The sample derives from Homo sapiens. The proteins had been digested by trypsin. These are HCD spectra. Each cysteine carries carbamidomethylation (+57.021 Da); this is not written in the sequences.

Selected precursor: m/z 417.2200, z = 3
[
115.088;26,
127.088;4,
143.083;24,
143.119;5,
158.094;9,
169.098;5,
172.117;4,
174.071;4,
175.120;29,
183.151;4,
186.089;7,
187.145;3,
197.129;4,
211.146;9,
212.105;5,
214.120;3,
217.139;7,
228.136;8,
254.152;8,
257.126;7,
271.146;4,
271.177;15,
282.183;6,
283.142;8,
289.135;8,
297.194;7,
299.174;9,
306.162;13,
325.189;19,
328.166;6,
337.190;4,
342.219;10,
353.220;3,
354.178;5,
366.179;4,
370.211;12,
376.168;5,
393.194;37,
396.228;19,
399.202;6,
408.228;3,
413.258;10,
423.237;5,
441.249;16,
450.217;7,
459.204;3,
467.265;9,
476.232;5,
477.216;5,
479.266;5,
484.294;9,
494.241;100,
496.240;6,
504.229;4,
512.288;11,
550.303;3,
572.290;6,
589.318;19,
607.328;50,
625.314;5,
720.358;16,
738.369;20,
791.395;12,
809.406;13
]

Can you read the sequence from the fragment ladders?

In neutral form, the 3+ precursor at m/z 417.2200 has a mass of 1248.638 Da.

Series: y; read from: C-terminus; start: water plus a proton (19.018):
y1 175.120: +156.102 = R
y2 306.162: +131.042 = M
y3 393.194: +87.032 = S
y4 494.241: +101.047 = T
y5 607.328: +113.087 = L/I
y6 738.369: +131.041 = M
y7 809.406: +71.037 = A
Last y -> MH+ (whole peptide): 440.24 = a gap, left open

b fragments, read from the N-terminus, starting with one proton (1.007):
b2 143.083: +142.076 = tentatively A + A
b3 214.120: +71.037 = A
b? 328.166: +114.046 = tentatively N, or G + G
b? 441.249: +113.083 = L/I
b? 512.288: +71.039 = A

From these steps alone: [142.076 Da]A[114.046 Da]LAMLTSMR. Leu and Ile weigh the same, so both are written L.

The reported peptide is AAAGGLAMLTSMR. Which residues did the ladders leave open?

- AA: calculated 142.074, observed 142.076
- GG: calculated 114.043, observed 114.046
Whole peptide: calculated 1248.632 Da, measured 1248.638.

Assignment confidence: 99%
Assignments:
- y1, 175.120
- y2, 306.162
- y3, 393.194
- y4, 494.241
- y5, 607.328
- y6, 738.369
- y7, 809.406
- b2, 143.083
- b3, 214.120
- b5, 328.166
- b6, 441.249
- b7, 512.288
- y1-NH3, 158.094
- y2-NH3, 289.135
- y3-NH3, 376.168
- y4-H2O, 476.232
- y4-NH3, 477.216
- y5-H2O, 589.318
- y6-H2O, 720.358
- y7-H2O, 791.395
- b6-H2O, 423.237
- b8-H2O, 625.314
- a2, 115.088
- a7, 484.294
- internal-AGG, 186.089
- internal-GGL, 228.136
- internal-AAGG, 257.126
- internal-AGGL, 299.174